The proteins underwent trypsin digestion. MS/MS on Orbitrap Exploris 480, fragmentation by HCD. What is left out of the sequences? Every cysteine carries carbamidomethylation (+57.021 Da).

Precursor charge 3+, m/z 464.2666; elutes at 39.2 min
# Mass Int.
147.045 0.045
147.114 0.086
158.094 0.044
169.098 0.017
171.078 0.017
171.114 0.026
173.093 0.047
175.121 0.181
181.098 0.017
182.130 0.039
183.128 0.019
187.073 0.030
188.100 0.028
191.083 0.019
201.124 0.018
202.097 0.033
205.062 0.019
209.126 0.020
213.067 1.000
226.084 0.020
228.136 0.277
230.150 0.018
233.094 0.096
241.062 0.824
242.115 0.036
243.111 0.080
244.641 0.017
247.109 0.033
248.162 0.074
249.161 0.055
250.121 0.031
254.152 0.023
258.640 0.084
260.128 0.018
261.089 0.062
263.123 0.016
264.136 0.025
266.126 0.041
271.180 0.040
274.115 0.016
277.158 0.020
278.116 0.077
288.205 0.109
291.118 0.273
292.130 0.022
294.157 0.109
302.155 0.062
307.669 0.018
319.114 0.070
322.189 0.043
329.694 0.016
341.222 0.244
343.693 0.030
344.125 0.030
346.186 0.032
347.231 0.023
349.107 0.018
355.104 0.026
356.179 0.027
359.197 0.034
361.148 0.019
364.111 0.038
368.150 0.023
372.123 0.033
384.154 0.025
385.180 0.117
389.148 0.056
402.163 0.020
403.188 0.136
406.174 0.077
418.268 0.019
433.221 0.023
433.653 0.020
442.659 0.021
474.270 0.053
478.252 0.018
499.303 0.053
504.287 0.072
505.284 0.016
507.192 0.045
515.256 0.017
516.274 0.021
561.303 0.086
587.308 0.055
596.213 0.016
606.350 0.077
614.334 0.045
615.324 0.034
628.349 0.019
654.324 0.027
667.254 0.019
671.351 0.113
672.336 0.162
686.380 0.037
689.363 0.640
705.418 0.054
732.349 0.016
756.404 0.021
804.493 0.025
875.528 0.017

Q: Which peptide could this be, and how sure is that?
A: HQHIAVVSTAVTK - very high

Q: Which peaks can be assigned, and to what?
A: y1 at 147.114, y4-NH3^2 at 201.124, b3^2 at 202.097, y2-H2O at 230.150, y2 at 248.162, b4^2 at 258.640, b2 at 266.126, b5^2 at 294.157, b6^2 at 343.693, y3 at 347.231, b3-H2O at 385.180, b3 at 403.188, y4 at 418.268, b4 at 516.274, b5 at 587.308, y6 at 606.350, b12-NH3^2 at 614.334, b6 at 686.380, y7 at 705.418, y8 at 804.493, y9 at 875.528

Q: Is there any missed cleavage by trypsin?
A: There are none.

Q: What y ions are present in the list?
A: y1, y2, y3, y4, y6, y7, y8 and y9.